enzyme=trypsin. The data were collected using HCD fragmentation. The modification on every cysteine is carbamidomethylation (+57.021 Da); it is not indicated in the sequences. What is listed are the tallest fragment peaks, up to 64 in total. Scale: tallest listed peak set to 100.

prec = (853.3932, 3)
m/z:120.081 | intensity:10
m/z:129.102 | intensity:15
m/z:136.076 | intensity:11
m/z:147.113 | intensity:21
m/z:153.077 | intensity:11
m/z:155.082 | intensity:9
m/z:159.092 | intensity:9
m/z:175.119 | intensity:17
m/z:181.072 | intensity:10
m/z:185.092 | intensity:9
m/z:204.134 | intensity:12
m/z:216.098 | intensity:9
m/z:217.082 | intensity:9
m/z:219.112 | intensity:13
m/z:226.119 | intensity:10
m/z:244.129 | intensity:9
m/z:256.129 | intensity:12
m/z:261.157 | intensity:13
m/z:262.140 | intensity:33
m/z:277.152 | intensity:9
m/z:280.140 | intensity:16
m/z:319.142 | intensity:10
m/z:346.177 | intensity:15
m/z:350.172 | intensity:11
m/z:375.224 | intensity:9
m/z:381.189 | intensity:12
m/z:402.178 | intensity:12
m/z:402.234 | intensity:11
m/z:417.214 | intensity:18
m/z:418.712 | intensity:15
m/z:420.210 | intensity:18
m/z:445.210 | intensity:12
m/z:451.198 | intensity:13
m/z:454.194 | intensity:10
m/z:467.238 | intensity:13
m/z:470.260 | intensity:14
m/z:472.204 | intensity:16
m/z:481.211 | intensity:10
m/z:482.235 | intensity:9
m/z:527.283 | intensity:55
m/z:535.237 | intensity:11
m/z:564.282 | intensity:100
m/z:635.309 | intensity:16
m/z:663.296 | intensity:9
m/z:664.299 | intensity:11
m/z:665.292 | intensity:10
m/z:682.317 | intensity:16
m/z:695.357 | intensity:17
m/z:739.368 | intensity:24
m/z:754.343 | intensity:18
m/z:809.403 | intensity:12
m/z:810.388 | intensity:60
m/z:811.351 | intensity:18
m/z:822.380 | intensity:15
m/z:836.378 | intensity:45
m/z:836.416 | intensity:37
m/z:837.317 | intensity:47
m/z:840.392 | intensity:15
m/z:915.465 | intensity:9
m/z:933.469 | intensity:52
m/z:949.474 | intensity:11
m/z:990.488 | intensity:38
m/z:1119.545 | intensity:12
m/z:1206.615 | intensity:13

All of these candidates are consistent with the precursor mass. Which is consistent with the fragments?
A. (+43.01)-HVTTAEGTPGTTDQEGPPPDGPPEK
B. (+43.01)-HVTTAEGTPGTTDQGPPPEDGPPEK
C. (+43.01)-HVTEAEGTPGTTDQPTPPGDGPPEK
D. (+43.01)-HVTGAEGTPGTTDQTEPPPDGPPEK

Best fit: A
Ion types: b and y; matched: 16 for A, 10 for B, 7 for C and 12 for D.

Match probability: 99%
Fragment ions: {"129.102": "y1-H2O+", "147.113": "y1+", "153.077": "a1+", "181.072": "b1+", "256.129": "GTP internal", "280.140": "b2+", "381.189": "b3+", "418.712": "y8++", "467.238": "y9++", "470.260": "y4+", "472.204": "PGTTD internal", "482.235": "b4+", "527.283": "y5+", "664.299": "b6-H2O+", "682.317": "b6+", "739.368": "y7+", "822.380": "b8-H2O+", "836.416": "y8+", "840.392": "b8+", "915.465": "y9-H2O+", "933.469": "y9+", "990.488": "y10+", "1119.545": "y11+"}